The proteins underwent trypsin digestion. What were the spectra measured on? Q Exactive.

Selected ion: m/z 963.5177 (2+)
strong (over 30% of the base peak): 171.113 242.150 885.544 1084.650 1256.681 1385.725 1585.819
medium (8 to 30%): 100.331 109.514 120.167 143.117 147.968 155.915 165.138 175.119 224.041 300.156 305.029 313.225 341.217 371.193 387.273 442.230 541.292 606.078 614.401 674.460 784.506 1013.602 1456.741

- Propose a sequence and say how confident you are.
  VAAVEAEGDAQTGINIVLR (high, 99%)

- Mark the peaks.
  b3 242.15, y12 1256.68, b2 171.11, y13 1385.73, y8 885.54, y15 1585.82, y10 1084.65, y3 387.27, y5 614.40, int(AAVE) 371.19, b4 341.22, y7 784.51, a2 143.12, y1 175.12, int(AVE) 300.16, y9 1013.60, b6 541.29, a4 313.23

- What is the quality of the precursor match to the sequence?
  Calculated m/z 963.5182 implies an error of -0.5 ppm.

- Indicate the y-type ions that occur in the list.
  y1, y3, y5, y7, y8, y9, y10, y12, y13 and y15.

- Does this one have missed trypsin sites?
  Zero.

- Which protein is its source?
  Chaperonin GroEL (groEL, P28598), residues 424 to 442.